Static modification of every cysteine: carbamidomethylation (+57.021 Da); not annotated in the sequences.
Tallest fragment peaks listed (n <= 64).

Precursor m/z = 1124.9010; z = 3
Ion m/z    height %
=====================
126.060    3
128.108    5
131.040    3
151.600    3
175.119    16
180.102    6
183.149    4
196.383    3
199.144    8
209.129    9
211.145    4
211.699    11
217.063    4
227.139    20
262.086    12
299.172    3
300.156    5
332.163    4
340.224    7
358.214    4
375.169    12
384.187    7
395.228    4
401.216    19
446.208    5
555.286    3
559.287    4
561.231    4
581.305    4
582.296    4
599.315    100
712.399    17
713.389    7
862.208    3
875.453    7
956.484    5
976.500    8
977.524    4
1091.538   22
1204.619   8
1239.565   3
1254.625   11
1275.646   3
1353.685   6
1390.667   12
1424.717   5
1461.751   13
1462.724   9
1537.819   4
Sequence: unidentified
Measured neutral mass: 3371.681 Da

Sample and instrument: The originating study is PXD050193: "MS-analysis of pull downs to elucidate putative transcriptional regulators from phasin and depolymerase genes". The sample under study is from Cupriavidus necator H16. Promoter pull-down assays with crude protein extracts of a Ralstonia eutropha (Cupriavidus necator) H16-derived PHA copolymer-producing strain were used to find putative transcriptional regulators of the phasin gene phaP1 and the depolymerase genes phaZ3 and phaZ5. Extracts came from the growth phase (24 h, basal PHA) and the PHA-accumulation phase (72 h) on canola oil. Conditions of this sample: strain: Re2058/pCB113 (derived from H16); material: promoter pull-down eluate from crude protein extract; medium: mineral salts medium with canola oil and urea; treatment: promoter DNA pull-down. Digestion of the proteins employed trypsin. The spectra were recorded on Q Exactive HF. Fragment m/z values are singly charged equivalents where a charge could be assigned, and as recorded otherwise.